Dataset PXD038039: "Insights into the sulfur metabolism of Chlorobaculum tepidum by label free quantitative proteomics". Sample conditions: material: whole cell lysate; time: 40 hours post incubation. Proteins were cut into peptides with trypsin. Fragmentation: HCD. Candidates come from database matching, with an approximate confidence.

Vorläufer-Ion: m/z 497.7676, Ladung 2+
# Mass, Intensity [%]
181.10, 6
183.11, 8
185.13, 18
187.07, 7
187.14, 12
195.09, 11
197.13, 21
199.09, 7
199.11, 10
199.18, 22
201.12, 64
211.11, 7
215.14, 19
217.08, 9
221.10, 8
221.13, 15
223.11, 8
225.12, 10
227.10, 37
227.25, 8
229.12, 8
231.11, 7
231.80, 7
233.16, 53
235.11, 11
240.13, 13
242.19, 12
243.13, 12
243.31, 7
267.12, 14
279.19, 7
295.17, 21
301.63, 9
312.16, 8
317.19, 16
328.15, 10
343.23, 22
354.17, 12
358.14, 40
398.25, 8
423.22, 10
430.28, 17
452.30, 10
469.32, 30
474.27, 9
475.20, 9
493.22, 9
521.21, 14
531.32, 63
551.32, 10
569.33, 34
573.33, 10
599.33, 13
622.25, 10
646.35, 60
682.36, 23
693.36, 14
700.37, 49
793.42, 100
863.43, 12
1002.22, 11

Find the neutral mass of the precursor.
993.521 Da, from (m/z − 1.00728) × 2.

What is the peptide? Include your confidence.
#1 KLTPEMYL [98%]

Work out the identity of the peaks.
- 700.37: b6
- 569.33: b5
- 682.36: b6-H2O
- 343.23: b3
- 295.17: y2
- 242.19: b2
- 863.43: b7
- 551.32: b5-H2O

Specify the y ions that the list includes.
y2.

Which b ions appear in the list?
b2, b3, b5, b6 and b7.